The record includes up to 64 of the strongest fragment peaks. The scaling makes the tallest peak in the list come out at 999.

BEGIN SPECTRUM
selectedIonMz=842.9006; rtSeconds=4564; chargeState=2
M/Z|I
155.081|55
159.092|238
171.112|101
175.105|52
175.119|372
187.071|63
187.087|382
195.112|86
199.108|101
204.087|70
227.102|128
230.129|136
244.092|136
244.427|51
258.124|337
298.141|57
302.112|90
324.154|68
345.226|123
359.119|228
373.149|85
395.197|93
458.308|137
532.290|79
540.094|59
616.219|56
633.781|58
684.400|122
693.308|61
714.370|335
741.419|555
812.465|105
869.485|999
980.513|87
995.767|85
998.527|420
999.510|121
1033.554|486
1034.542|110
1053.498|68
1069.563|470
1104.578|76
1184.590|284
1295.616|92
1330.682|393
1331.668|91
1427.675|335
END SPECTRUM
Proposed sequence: AWDQDAEGAGPELGLR, probability 0.99
Calculated monoisotopic mass: 1683.7853 Da
Precursor mass error: +0.8 ppm
Explained intensity: 66%
Bond coverage: 12 of 15
Species: Equus caballus
Neutral mass: 1683.787 Da
Order not fixed by the main ion series: A1-W2, P11-E12, G14-L15
Labelled peaks: [(155.081, "internal GP"), (159.092, "immonium W"), (171.112, "internal LG"), (175.119, "y1"), (187.071, "internal DA"), (199.108, "internal PE-28"), (227.102, "internal PE"), (230.129, "a2"), (244.092, "internal DQ"), (258.124, "b2"), (302.112, "internal WD"), (345.226, "y3"), (359.119, "internal DQD"), (373.149, "b3"), (458.308, "y4"), (684.400, "y6"), (741.419, "y7"), (812.465, "y8"), (869.485, "y9"), (980.513, "y10-18"), (998.527, "y10"), (1069.563, "y11"), (1184.590, "y12"), (1295.616, "y13-17"), (1427.675, "y14")]

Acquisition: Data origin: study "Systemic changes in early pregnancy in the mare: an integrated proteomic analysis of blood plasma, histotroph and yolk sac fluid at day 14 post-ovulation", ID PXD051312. Sample from Equus caballus. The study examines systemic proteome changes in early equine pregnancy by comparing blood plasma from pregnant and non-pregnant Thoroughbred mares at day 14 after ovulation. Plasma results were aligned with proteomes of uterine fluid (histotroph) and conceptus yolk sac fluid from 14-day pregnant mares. The digesting enzyme was trypsin. Fragmentation type: HCD.